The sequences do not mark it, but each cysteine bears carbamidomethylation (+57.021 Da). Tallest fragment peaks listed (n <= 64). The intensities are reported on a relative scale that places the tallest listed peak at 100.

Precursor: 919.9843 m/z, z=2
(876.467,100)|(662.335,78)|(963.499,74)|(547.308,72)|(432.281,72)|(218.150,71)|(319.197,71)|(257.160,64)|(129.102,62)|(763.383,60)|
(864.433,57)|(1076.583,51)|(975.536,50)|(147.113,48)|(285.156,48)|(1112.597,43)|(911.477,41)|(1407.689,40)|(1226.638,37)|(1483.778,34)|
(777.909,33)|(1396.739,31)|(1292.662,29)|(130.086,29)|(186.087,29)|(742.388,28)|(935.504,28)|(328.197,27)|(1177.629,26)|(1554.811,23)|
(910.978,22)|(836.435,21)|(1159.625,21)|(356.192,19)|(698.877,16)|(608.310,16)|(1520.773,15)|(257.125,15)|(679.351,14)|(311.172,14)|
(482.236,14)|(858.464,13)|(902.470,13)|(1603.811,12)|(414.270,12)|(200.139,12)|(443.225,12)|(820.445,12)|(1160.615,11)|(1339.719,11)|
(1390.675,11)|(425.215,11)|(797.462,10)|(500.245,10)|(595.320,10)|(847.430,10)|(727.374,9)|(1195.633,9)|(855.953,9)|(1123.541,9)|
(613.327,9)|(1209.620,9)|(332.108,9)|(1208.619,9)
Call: AGGVASGLNHVLTN(deam)DLTAK (near certain, 99%)
Molecular formula: C78H131N23O28
Theoretical neutral mass: 1837.9534 Da
Bond coverage: 17 of 18
Protein: Scinderin (Scin, Q60604)
Organism: Mus musculus
Order not shown by the fragments: A1-G2
Explained peaks: y1-H2O = 129.102, y1-NH3 = 130.086, y1 = 147.113, b3 = 186.087, y2-H2O = 200.139, y2 = 218.150, a4 = 257.160, b4 = 285.156, y3 = 319.197, a5 = 328.197, internal TN(deam)D = 332.108, b5 = 356.192, y4-H2O = 414.270, b6-H2O = 425.215, y4 = 432.281, b6 = 443.225, b7-H2O = 482.236, b7 = 500.245, y5 = 547.308, b8-H2O = 595.320, b8 = 613.327, y6 = 662.335, y13++ = 698.877, b9 = 727.374, y14++ = 742.388, y7 = 763.383, y15++ = 777.909, a10 = 836.435, y17++ = 855.953, y8-H2O = 858.464, b10 = 864.433, y8 = 876.467, precursor-H2O++ = 910.978, precursor-NH3++ = 911.477, a11 = 935.504, b11 = 963.499, y9 = 975.536, b12 = 1076.583, y10 = 1112.597, b13-H2O = 1159.625, b13-NH3 = 1160.615, b13 = 1177.629, y11-H2O = 1208.619, y11-NH3 = 1209.620, y11 = 1226.638, b14 = 1292.662, y12 = 1339.719, y13 = 1396.739, b15 = 1407.689, y14 = 1483.778, b16 = 1520.773, y15 = 1554.811, b17-H2O = 1603.811

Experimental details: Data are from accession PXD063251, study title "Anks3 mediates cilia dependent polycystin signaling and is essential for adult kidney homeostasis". Derived from Mus musculus. The study asks how Anks3 mediates cilia-dependent polycystin signaling in the kidney. Anks3 was immunoprecipitated from primary kidney cell cultures of an inducible Pkd1 conditional mouse line, with (Pkd1 knockout) or without (wild type) in vitro doxycycline induction, three mice each. The Anks3 interactors and phosphorylation changes were compared by label-free proteomics. The sample: strain: Pkd1 flox/flox; Pax8rtTA; TetOCre; material: primary kidney cell culture; extract: anti-Anks3 immunoprecipitate, 75 kDa gel band. Proteins were subjected to digestion with trypsin. The experiment used Q Exactive Plus as its mass spectrometer.